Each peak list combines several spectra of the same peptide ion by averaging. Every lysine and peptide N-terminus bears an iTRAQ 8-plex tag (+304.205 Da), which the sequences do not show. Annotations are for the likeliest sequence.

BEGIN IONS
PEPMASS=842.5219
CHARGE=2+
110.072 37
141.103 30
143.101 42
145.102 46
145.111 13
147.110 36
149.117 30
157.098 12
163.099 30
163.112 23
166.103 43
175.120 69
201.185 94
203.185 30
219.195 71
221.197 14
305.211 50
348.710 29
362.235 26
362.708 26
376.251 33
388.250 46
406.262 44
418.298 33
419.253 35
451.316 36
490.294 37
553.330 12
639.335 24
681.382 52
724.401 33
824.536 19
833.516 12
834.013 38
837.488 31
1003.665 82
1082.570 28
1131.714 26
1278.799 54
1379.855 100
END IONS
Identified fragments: {"y1 +R": 175.120, "y6": 1003.665, "y7 +Q": 1131.714, "y8 +F": 1278.799, "b1 +T": 406.262, "b2 +F": 553.330, "b3 +Q": 681.382, "precursor-H2O 2+": 833.516, "precursor-NH3 2+": 834.013, "intact tag": 305.211}
Top candidate: TFQPSVLKR (prob. 99%)
Modified residues: only the fixed ones; Formula: C63[13C]14H130N20[15N]2O19; Matched intensity: 29%; Backbone bonds with an ion: 4 of 8; Protein match: Large ribosomal subunit protein bL34 (rpmH, P0A7P5); Taxon: Escherichia coli

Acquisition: Taxon: Escherichia coli. Spectra were acquired by HCD fragmentation.